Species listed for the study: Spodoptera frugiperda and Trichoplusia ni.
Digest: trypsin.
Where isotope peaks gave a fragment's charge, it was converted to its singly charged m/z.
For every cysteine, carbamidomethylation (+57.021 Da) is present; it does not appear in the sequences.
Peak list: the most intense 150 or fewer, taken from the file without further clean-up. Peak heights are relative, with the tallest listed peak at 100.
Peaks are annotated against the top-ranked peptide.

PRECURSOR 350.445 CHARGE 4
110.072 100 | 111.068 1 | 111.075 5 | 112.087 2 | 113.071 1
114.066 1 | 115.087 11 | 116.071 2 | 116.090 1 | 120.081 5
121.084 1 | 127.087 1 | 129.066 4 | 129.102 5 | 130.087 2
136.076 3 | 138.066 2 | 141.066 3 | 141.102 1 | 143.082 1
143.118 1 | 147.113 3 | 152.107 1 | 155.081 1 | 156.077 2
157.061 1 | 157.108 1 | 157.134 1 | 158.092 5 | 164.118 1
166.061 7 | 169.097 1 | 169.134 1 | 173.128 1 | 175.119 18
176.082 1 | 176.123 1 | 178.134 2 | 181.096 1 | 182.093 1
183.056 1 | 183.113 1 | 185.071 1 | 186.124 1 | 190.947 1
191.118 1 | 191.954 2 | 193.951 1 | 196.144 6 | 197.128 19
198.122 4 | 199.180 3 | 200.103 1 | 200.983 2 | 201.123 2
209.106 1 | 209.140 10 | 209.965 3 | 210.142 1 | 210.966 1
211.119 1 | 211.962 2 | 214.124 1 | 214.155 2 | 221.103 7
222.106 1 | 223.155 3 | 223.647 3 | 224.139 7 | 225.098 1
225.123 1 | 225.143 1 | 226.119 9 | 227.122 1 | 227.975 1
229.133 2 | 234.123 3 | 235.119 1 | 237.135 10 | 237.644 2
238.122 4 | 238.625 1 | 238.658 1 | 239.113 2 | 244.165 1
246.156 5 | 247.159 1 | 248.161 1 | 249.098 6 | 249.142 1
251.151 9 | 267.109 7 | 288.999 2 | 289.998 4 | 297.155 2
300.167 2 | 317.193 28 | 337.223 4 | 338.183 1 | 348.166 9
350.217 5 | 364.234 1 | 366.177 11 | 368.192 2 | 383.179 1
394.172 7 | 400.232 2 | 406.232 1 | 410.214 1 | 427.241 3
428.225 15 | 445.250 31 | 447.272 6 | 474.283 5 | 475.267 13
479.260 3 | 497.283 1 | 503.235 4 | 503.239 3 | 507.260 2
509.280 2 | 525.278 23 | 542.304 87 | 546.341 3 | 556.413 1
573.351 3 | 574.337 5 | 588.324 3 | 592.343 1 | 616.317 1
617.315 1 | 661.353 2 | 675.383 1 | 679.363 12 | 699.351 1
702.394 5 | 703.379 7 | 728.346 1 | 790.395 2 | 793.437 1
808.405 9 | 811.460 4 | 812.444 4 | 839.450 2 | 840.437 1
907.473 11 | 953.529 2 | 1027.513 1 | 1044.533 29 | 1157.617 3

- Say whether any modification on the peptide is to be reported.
  No, none to report.

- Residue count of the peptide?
  12 residues in total.

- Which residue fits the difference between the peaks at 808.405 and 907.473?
  Subtraction gives 99.068, which matches the residue mass of valine (V) (99.068).

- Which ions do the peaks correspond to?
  {"175.119": "y1 +R", "246.156": "y2 +A", "317.193": "y3 +A", "445.250": "y4 +Q", "542.304": "y5 +P", "679.363": "y6 +H", "808.405": "y7 +E", "907.473": "y8 +V", "1044.533": "y9 +H", "1157.617": "y10 +I", "157.108": "y1-H2O", "158.092": "y1-NH3", "229.133": "y2-NH3", "300.167": "y3-NH3", "427.241": "y4-H2O", "428.225": "y4-NH3", "525.278": "y5-NH3", "790.395": "y7-H2O", "1027.513": "y9-NH3", "224.139": "b2-H2O", "225.123": "b2-NH3", "337.223": "b3-H2O", "474.283": "b4-H2O", "475.267": "b4-NH3", "237.644": "b4-H2O^2", "573.351": "b5-H2O", "574.337": "b5-NH3", "702.394": "b6-H2O", "703.379": "b6-NH3", "839.450": "b7-H2O", "840.437": "b7-NH3", "214.155": "a2", "115.087": "internal AA-CO", "143.082": "internal AA", "198.122": "internal PQ-CO", "200.103": "internal QA", "209.140": "internal HV-CO", "223.155": "internal IH-CO", "226.119": "internal PQ", "235.119": "internal HP", "237.135": "internal HV", "239.113": "internal EH-CO", "249.098": "internal EH-H2O", "251.151": "internal IH", "267.109": "internal EH", "297.155": "internal PQA", "348.166": "internal HVE-H2O", "350.217": "internal IHV", "364.234": "internal LIH", "366.177": "internal HVE", "368.192": "internal PQAA", "479.260": "internal IHVE", "503.235": "internal HVEH", "110.072": "immonium H", "112.087": "immonium R-NH3", "111.075": "immonium H+i", "116.090": "internal AA-CO+i", "176.123": "y1+i", "210.142": "internal HV-CO+i", "225.143": "b2-H2O+i", "227.122": "internal PQ+i", "247.159": "y2+i"}

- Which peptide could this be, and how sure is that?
  QLIHVEHPQAAR, almost certain, 99%

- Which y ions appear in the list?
  y1, y2, y3, y4, y5, y6, y7, y8, y9 and y10.

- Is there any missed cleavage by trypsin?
  Missed cleavages: none.

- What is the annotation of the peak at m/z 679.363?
  It is y6 at m/z 679.363: the last 6 residues (HPQAAR), charge 1+.

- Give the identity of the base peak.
  mz=110.072; ion=immonium H; description=the immonium ion of histidine